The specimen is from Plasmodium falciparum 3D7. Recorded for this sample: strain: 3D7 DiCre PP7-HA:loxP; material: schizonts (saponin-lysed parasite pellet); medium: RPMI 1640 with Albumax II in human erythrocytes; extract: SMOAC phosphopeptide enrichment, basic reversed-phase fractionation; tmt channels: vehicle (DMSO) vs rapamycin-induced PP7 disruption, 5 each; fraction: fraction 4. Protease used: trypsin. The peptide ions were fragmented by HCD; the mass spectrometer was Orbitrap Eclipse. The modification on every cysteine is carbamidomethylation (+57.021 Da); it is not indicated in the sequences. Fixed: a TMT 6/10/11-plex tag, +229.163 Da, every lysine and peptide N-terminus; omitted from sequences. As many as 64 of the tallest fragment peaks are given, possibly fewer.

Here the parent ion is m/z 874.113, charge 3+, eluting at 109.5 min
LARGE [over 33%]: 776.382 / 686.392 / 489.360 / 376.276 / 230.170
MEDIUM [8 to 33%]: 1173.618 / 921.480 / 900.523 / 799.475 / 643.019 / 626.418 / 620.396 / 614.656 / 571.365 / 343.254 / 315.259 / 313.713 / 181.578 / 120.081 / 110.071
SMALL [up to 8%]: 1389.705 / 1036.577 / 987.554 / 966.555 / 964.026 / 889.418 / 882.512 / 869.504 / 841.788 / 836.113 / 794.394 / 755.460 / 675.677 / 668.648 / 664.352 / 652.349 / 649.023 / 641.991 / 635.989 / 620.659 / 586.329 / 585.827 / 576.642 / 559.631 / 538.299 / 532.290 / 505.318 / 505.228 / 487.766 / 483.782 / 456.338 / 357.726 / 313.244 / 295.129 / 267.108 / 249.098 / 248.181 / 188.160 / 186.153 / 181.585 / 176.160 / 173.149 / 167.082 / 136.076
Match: LLDDITSADTNVS[+79.9663]PNEHLK (probable); LLDDITSADT[+79.9663]NVSPNEHLK (outside chance)
Mods: phosphorylation on S13 | Molecular formula: C104[13C]8H185N26[15N]2O41P | Calculated monoisotopic mass: 2619.3199 Da | Share of listed intensity explained: 61% | Cleavages seen: 14 of 18 | From protein: U3 small nucleolar RNA-associated protein 14, putative (PF3D7_0803100, Q8IAN1) | Protein positions: 987-1005 | Protein's organism: Plasmodium falciparum | Residues the ladder does not order: A8-D9, T10-S13
Peak assignments (best match): {"110.071": "immonium H", "230.170": "intact tag", "249.098": "internal EH-18", "267.108": "internal EH", "313.713": "y3^2+", "315.259": "a1", "343.254": "b1", "376.276": "y1", "456.338": "b2", "483.782": "y6^2+", "489.360": "y2", "571.365": "b3", "626.418": "y3", "686.392": "b4", "755.460": "y4", "799.475": "b5", "869.504": "y5", "882.512": "b6-18", "900.523": "b6", "966.555": "y6", "987.554": "b7", "1173.618": "b9"}